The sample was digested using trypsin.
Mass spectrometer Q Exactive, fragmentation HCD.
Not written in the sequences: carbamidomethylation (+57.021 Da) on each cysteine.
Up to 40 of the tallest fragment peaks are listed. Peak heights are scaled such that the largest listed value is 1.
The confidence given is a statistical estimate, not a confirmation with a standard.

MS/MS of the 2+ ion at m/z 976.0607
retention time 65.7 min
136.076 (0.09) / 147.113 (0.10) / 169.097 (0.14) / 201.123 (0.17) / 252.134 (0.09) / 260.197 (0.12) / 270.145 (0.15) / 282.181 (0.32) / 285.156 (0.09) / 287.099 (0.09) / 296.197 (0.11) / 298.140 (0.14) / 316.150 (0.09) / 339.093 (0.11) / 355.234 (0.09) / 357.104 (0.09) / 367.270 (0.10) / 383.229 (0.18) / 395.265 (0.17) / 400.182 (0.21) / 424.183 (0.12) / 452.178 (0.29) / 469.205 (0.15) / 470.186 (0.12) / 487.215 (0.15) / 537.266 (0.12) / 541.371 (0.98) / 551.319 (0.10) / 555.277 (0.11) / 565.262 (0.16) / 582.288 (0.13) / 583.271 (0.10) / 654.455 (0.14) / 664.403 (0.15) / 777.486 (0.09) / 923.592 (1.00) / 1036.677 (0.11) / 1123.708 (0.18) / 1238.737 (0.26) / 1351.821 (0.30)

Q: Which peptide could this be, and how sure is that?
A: IGNDSILDSIPTALPALLK
Assignment confidence: 99%

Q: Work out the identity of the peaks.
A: 147.113 (y1) | 169.097 (int. PA) | 201.123 (int. SI) | 252.134 (int. PTA-H2O) | 260.197 (y2) | 270.145 (int. PTA) | 282.181 (int. ALP) | 285.156 (b3) | 287.099 (int. GND) | 298.140 (int. DSI-H2O) | 316.150 (int. DSI) | 383.229 (int. IPTA) | 395.265 (int. LPAL) | 400.182 (b4) | 469.205 (b5-H2O) | 470.186 (b5-NH3) | 487.215 (b5) | 541.371 (y5) | 551.319 (int. PTALPA) | 582.288 (b6-H2O) | 583.271 (b6-NH3) | 654.455 (y6) | 923.592 (y9) | 1036.677 (y10) | 1123.708 (y11) | 1238.737 (y12) | 1351.821 (y13)

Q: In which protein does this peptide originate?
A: Nucleoside triphosphate pyrophosphohydrolase (VSAL_I2516, B6EKM0), residues 138 to 156.

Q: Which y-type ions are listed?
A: y1, y2, y5, y6, y9, y10, y11, y12 and y13.